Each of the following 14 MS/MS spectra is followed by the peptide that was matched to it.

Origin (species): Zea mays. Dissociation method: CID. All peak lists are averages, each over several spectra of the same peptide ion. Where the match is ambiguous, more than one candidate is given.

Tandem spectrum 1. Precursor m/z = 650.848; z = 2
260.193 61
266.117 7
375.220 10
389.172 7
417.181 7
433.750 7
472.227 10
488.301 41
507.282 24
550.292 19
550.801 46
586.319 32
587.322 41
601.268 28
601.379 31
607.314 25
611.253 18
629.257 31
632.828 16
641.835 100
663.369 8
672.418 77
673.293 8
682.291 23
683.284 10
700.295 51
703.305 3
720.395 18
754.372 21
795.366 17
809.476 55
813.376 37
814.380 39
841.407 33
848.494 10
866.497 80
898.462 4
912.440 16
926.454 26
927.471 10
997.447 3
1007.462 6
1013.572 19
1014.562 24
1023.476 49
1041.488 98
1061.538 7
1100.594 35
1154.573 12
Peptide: EASFGHAILDIK
Assignment confidence: near certain, 99%
Order taken from the database: none
Ions assigned: y2 at 260.193, GHA internal at 266.117, y3 at 375.220, y8 2+ at 433.750, y4 at 488.301, y9 2+ at 507.282, y10 2+ at 550.801, y11 2+ at 586.319, a6 at 601.268, y5 at 601.379, b6-H2O at 611.253, b6 at 629.257, precursor-H2O 2+ at 641.835, y6 at 672.418, b7-H2O at 682.291, b7-H2O isotope at 683.284, b7 at 700.295, b8-H2O at 795.366, y7 at 809.476, b8 at 813.376, b8 isotope at 814.380, y8-H2O at 848.494, y8 at 866.497, a9 at 898.462, b9 at 926.454, b9 isotope at 927.471, y9 at 1013.572, y9 isotope at 1014.562, b10-H2O at 1023.476, b10 at 1041.488, y10 at 1100.594, b11 at 1154.573

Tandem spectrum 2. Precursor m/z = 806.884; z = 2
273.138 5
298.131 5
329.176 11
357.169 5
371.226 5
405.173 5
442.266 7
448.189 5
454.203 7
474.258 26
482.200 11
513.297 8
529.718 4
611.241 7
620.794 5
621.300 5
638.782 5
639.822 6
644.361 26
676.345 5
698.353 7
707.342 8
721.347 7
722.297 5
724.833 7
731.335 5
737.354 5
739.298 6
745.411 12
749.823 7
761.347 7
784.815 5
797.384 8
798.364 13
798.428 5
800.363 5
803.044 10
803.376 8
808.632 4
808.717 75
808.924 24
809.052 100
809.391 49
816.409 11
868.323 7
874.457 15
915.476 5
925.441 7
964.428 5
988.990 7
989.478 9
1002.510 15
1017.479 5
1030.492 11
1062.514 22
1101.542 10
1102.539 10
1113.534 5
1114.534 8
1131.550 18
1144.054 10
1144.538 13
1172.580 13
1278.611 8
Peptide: GNYFEQETGIELGR
Assignment confidence: near certain, 99%
Order taken from the database: G1-N2, G9-I10, E11-R14
Ions assigned: FEQ internal at 405.173, a4 at 454.203, y4 at 474.258, b4 at 482.200, b5 at 611.241, y11 2+ at 639.822, y6 at 644.361, y12 2+ at 721.347, b6 at 739.298, y7 at 745.411, precursor-NH3 2+ at 798.364, b7 at 868.323, y8 at 874.457, y9 at 1002.510, y10-H2O at 1113.534, y10-NH3 at 1114.534, y10 at 1131.550, y11 at 1278.611

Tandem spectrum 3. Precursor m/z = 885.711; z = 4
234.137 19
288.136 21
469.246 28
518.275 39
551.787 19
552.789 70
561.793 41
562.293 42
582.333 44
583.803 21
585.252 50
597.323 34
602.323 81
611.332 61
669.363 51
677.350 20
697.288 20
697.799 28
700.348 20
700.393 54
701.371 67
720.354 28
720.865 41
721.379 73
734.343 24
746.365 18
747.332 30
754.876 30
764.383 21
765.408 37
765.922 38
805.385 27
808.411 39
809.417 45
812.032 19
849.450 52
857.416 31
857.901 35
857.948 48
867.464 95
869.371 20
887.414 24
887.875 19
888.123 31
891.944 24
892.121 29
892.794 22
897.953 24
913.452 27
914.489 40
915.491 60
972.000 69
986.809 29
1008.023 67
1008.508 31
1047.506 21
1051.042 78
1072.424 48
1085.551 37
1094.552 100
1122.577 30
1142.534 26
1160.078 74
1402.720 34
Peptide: FIHAISPTPASVMSSADINAKPPNATLSPYVGSAK
Assignment confidence: very likely, 90%
Order taken from the database: F1-A4, P7-T8, P9-A10, S15-A16, N19-A20, P22-L27, P29-K35
Ions assigned: b4 at 469.246, b10 2+ at 518.275, b11-H2O 2+ at 552.789, b11 2+ at 561.793, b11 2+ isotope at 562.293, b5 at 582.333, b12-H2O 2+ at 602.323, b12 2+ at 611.332, b6 at 669.363, y14 2+ at 701.371, b14 2+ at 720.354, b14 2+ isotope at 720.865, y7 at 721.379, b15-H2O 2+ at 754.876, y15 2+ at 765.408, y15 2+ isotope at 765.922, y8 at 808.411, b8-H2O at 849.450, y17 2+ at 857.948, b8 at 867.464, b18 2+ at 913.452, y18 2+ at 914.489, y19 2+ at 972.000, y30 3+ at 986.809, y21 2+ at 1051.042, y22-H2O 2+ at 1085.551, y22 2+ at 1094.552, b11 at 1122.577, y23 2+ at 1160.078

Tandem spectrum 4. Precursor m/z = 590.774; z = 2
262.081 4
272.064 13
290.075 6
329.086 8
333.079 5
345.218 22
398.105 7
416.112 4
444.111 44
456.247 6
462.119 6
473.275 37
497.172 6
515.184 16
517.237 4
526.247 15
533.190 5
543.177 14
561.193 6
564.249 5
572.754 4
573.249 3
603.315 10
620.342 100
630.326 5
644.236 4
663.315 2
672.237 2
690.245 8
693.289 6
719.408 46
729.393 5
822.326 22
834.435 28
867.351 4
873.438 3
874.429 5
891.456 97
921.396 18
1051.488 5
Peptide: EC[Carbamidomethyl]GDVFQGIR
Assignment confidence: near certain, 99%
Order taken from the database: G8-R10
Ions assigned: a2 at 262.081, b2-H2O at 272.064, b2 at 290.075, b3-H2O at 329.086, C[Carbamidomethyl]GD internal at 333.079, y3 at 345.218, b4-H2O at 444.111, y4-NH3 at 456.247, b4 at 462.119, y4 at 473.275, y9-H2O 2+ at 517.237, y9 2+ at 526.247, a5 at 533.190, b5-H2O at 543.177, b5 at 561.193, y5-NH3 at 603.315, y5 at 620.342, b6-H2O at 690.245, y6 at 719.408, y7 at 834.435, y8-H2O at 873.438, y8-NH3 at 874.429, y8 at 891.456, y9 at 1051.488

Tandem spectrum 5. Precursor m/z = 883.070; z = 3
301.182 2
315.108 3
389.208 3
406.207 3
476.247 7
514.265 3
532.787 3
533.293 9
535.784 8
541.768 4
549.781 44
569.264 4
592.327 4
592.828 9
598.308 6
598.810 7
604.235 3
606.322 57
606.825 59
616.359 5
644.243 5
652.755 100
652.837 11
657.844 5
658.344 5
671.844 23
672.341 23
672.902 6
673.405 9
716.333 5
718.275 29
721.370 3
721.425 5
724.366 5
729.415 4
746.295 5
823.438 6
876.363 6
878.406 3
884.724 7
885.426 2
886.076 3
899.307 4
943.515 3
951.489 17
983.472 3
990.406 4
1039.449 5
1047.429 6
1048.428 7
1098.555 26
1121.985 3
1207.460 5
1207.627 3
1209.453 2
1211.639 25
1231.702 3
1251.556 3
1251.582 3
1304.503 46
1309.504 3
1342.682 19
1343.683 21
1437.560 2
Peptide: FPVGSHVVGAFIMPC[Carbamidomethyl]GN[Deamidated]C[Carbamidomethyl]FYC[Carbamidomethyl]VK
Assignment confidence: near certain, 99%
Order taken from the database: F1-V7, G9-A10, P14-N17, C21-K23
Ions assigned: PC[Carbamidomethyl]G internal at 315.108, GAFI internal at 389.208, y3 at 406.207, b10 2+ at 476.247, b11 2+ at 549.781, y4 at 569.264, b12 2+ at 606.322, b12 2+ isotope at 606.825, b13 2+ at 671.844, b13 2+ isotope at 672.341, y5 at 716.333, b7 at 724.366, b8 at 823.438, y6 at 876.363, b10 at 951.489, b11 at 1098.555, b12 at 1211.639, b13 at 1342.682, b13 isotope at 1343.683

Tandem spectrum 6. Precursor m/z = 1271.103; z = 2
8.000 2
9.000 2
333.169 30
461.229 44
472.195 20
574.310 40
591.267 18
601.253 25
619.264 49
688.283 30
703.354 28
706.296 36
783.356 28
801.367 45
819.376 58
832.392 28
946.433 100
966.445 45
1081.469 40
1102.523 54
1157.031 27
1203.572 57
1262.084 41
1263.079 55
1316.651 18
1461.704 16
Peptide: EVGGEFSLFDGSITGVNEELQEGK
Assignment confidence: near certain, 99%
Order taken from the database: E1-V2, G3-E5, G11-S12, G15-V16, E22-K24
Ions assigned: y3 at 333.169, y4 at 461.229, b5 at 472.195, y5 at 574.310, a6 at 591.267, b6-H2O at 601.253, b6 at 619.264, b7-H2O at 688.283, y6 at 703.354, b7 at 706.296, b8-H2O at 801.367, b8 at 819.376, y7 at 832.392, y8 at 946.433, b9 at 966.445, b10 at 1081.469, y10 at 1102.523, y22 2+ at 1157.031, y11 at 1203.572, precursor-H2O 2+ at 1262.084, y12 at 1316.651

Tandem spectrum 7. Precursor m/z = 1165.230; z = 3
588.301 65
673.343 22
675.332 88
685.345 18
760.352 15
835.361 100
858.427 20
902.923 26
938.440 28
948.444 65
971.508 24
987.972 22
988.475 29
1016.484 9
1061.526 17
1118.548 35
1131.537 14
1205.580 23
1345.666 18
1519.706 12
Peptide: FVPSIEGQLC[Carbamidomethyl]TIC[Carbamidomethyl]ELGAVGADASGLLC[Carbamidomethyl]SPTQSR
Assignment confidence: very likely, 90%
Order taken from the database: F1-E6, G7-Q8, T11-I12, C13-V18, G19-A22, P29-R33
Ions assigned: y5 at 588.301, b6 at 673.343, y6 at 675.332, y15 2+ at 760.352, y7 at 835.361, b8 at 858.427, y8 at 948.444, b9 at 971.508, y9 at 1061.526, y10 at 1118.548, b10 at 1131.537, y11 at 1205.580, b12 at 1345.666, y15 at 1519.706

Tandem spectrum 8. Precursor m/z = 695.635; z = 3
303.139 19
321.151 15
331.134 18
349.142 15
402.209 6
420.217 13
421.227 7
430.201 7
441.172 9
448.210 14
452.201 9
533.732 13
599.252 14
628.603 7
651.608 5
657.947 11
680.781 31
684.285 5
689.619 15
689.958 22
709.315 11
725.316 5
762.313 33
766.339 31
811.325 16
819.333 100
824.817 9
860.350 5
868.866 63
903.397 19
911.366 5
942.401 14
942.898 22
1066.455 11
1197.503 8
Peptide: GGSFVNYYMYHGGTNFDR
Assignment confidence: near certain, 99%
Order taken from the database: G1-S3, G13-R18
Ions assigned: b4-H2O at 331.134, a5 at 420.217, a5 isotope at 421.227, b5-H2O at 430.201, NYY internal at 441.172, b5 at 448.210, y8 2+ at 452.201, y9 2+ at 533.732, y10 2+ at 599.252, y15 3+ at 628.603, y11 2+ at 680.781, precursor-H2O 3+ at 689.619, precursor-NH3 3+ at 689.958, y6 at 709.315, b7 at 725.316, y12 2+ at 762.313, y7 at 766.339, y13 2+ at 819.333, y14-NH3 2+ at 860.350, y14 2+ at 868.866, y8 at 903.397, y15 2+ at 942.401, y15 2+ isotope at 942.898, y9 at 1066.455, y10 at 1197.503

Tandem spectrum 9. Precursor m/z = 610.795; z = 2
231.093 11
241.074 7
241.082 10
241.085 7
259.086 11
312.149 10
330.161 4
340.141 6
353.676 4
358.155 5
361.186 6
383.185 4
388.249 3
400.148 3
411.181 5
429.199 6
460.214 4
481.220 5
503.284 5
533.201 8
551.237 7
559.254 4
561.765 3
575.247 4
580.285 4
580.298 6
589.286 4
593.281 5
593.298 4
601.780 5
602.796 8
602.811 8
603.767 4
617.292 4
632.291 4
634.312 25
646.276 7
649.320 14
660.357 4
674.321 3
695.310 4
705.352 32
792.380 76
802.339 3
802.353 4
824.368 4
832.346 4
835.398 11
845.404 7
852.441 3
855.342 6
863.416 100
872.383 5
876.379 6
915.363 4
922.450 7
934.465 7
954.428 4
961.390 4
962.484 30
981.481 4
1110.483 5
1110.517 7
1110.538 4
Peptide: EEVASAMDQLK
Assignment confidence: near certain, 99%
Order taken from the database: M7-D8, L10-K11
Ions assigned: a2 at 231.093, b2-H2O at 241.082, b2 at 259.086, a3 at 330.161, b3-H2O at 340.141, b3 at 358.155, y3 at 388.249, b4-H2O at 411.181, precursor-H2O 2+ at 601.780, y5-NH3 at 617.292, y5 at 634.312, y6 at 705.352, y7 at 792.380, y8-H2O at 845.404, y8 at 863.416, b9 at 961.390, y9 at 962.484

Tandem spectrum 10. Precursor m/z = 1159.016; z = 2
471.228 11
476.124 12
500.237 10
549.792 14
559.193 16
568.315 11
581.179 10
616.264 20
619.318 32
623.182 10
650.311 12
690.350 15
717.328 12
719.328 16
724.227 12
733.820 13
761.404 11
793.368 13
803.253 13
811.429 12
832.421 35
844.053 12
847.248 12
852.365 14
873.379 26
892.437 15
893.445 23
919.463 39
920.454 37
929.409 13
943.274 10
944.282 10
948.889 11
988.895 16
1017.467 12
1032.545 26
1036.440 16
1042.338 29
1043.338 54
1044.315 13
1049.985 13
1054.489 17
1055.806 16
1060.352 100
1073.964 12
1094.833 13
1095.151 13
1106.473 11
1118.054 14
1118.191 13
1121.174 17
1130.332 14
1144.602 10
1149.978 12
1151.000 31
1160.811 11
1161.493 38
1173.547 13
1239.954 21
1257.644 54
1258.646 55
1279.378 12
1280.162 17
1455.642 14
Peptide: EQEDDDDNVPQLSAAAMEALR
Assignment confidence: very likely, 90%
Order taken from the database: E1-D7, N8-V9, P10-Q11, M17-R21
Ions assigned: y5 at 619.318, y6 at 690.350, y7 at 761.404, y8 at 832.421, b7 at 847.248, y9 at 919.463, y9 isotope at 920.454, b8-H2O at 943.274, b8-NH3 at 944.282, y10 at 1032.545, b9-H2O at 1042.338, b9-NH3 at 1043.338, b9 at 1060.352, precursor-H2O 2+ at 1149.978, y12 at 1257.644, y12 isotope at 1258.646

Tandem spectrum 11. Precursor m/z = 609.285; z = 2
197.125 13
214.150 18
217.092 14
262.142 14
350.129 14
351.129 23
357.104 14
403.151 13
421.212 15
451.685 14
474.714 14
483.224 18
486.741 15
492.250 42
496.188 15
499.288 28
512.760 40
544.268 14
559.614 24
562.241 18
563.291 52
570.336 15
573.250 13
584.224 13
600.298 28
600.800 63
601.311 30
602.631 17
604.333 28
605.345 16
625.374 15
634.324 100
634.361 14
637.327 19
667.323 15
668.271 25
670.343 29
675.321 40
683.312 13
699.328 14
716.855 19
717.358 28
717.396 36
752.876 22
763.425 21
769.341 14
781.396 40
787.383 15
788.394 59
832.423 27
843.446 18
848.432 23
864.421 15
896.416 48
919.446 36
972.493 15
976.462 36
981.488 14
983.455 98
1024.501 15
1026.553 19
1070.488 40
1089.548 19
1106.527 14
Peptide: FSSDFAAAM[Oxidation]VR
Assignment confidence: near certain, 99%
Order taken from the database: M9-R11
Ions assigned: b2-H2O at 217.092, SDF internal at 350.129, y3 at 421.212, y9-H2O 2+ at 483.224, y4 at 492.250, y5-CH4SO at 499.288, y5 at 563.291, y6-CH4SO at 570.336, b5 at 584.224, y6 at 634.324, y7-CH4SO at 717.396, y7 at 781.396, y8-CH4SO at 832.423, y8 at 896.416, y9-CH4SO at 919.446, y9 at 983.455, y10 at 1070.488

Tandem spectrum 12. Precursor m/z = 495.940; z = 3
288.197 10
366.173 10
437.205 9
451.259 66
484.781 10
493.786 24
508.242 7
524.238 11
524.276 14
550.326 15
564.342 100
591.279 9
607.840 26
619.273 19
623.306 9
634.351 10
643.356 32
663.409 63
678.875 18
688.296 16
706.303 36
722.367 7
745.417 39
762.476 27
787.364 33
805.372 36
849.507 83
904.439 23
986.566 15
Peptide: EAADLHSVVLYLR
Assignment confidence: near certain, 99%
Order taken from the database: L12-R13
Ions assigned: y2 at 288.197, DLH internal at 366.173, ADLH internal at 437.205, y3 at 451.259, y8-H2O 2+ at 484.781, y8 2+ at 493.786, y9 2+ at 550.326, y4 at 564.342, y10 2+ at 607.840, b6-H2O at 619.273, y11-H2O 2+ at 634.351, y11 2+ at 643.356, y5 at 663.409, y12 2+ at 678.875, b7-H2O at 706.303, y6 at 762.476, b8-H2O at 805.372, y7 at 849.507, b9-H2O at 904.439, y8 at 986.566

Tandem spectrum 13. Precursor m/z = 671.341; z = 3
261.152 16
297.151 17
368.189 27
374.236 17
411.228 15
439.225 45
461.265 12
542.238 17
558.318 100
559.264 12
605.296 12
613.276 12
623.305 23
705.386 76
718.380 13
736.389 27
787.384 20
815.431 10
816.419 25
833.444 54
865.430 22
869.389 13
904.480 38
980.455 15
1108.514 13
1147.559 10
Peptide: GPAAAAPSIEDQAQFPSLGGK
Assignment confidence: near certain, 99%
Order taken from the database: G1-A4, P7-S8, G19-K21
Ions assigned: y3 at 261.152, b4 at 297.151, b5 at 368.189, y4 at 374.236, a6 at 411.228, b6 at 439.225, y5 at 461.265, PSIED internal at 542.238, y6 at 558.318, b8-H2O at 605.296, b8 at 623.305, y7 at 705.386, b9-H2O at 718.380, b9 at 736.389, y15 2+ at 787.384, y8-H2O at 815.431, y8-NH3 at 816.419, y8 at 833.444, b10 at 865.430, y9 at 904.480, b11 at 980.455, b12 at 1108.514, y11 at 1147.559

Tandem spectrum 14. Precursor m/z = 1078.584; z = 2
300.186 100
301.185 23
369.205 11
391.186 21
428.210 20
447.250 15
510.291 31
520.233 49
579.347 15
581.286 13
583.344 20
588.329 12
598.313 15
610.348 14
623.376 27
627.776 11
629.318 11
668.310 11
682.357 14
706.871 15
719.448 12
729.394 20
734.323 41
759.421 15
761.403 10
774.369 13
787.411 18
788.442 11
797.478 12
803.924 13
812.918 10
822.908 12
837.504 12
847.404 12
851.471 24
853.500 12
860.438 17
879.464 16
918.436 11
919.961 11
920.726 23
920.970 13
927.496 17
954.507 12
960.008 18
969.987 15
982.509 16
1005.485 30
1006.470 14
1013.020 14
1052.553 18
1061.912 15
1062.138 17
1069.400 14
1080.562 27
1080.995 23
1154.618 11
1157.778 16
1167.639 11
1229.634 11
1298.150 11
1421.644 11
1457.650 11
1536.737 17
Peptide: FVIDIGNTLNAASLGSSPVPAL
Assignment confidence: very likely, 90%
Order taken from the database: F1-I5, G6-T8, L9-A12, S13-S16, S17-V19, P20-L22
Ions assigned: y3 at 300.186, y3 isotope at 301.185, y6 at 583.344, b5 at 588.329, b8 at 860.438, y10 at 927.496, b12 at 1229.634